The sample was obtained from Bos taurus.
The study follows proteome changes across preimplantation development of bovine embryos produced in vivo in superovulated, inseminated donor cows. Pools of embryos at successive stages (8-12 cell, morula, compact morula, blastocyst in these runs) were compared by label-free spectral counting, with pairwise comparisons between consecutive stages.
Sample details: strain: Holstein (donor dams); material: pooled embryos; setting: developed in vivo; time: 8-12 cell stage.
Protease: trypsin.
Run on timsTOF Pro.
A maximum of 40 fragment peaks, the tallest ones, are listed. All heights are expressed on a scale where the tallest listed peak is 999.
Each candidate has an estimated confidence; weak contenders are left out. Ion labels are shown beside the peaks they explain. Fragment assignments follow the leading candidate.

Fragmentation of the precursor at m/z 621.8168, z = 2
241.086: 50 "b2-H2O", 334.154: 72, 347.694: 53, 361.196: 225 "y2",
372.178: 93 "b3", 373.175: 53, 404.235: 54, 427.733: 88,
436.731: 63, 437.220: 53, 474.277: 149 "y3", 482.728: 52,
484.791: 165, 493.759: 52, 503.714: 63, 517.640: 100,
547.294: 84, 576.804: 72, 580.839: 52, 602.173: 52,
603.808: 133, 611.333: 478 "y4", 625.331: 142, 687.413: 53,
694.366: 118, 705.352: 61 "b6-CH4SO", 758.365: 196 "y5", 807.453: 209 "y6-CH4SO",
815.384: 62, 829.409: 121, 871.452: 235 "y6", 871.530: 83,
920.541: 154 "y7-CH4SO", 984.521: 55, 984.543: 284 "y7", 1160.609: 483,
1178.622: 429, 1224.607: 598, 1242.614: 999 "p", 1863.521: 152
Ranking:
- EELLM[+15.9949]HLWR | 99%
Modified residues: oxidation on M5
Theoretical neutral mass: 1241.6227 Da
Precursor error: -2.9 ppm
Share of listed intensity explained: 47%
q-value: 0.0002
Protein: Carnosine dipeptidase 1 (CNDP1, F1MWP9)
Position in protein: 335-343